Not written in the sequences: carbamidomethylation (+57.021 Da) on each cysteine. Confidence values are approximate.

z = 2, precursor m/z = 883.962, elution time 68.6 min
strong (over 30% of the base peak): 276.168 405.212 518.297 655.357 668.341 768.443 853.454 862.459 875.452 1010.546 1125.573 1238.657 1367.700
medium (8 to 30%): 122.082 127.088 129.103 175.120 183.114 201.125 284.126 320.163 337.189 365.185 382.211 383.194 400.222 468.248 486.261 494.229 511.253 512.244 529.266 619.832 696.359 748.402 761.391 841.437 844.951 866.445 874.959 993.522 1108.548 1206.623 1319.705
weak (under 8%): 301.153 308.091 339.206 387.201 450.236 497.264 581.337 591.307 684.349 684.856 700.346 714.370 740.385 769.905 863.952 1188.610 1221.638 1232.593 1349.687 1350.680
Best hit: EVK[+43.0058]EIDQNLHIETR [fair]; else [+43.0058]-EVKEIDQNLHIETR [speculative]
Fragment matches for the first candidate:
175.12: y_1
201.13: a_2
276.17: y_2
301.15: int(K[+43.0058]E)
382.21: b_3-H2O
383.19: b_3-NH3
387.20: y_3-H2O
400.22: b_3
405.21: y_3
497.26: y_8-NH3 2+
511.25: b_4-H2O
512.24: b_4-NH3
518.30: y_4
529.27: b_4
619.83: y_10 2+
655.36: y_5
684.35: y_11 2+
684.86: y_11 2+ 13C
761.39: y_12-NH3 2+
768.44: y_6
769.91: y_12 2+
874.96: parent-H2O 2+
875.45: parent-NH3 2+
993.52: y_8-NH3
1010.55: y_8
1108.55: y_9-NH3
1125.57: y_9
1221.64: y_10-NH3
1232.59: b_10-NH3
1238.66: y_10
1349.69: y_11-H2O
1350.68: y_11-NH3
1367.70: y_11

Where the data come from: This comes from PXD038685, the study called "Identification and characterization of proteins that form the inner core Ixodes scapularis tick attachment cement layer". Species in the dataset: Ixodes scapularis and Oryctolagus cuniculus. Recorded for this sample: extract: urea protein extract, trypsin digest. Peptides were produced with trypsin as the protease. Spectrometer: Q Exactive HF.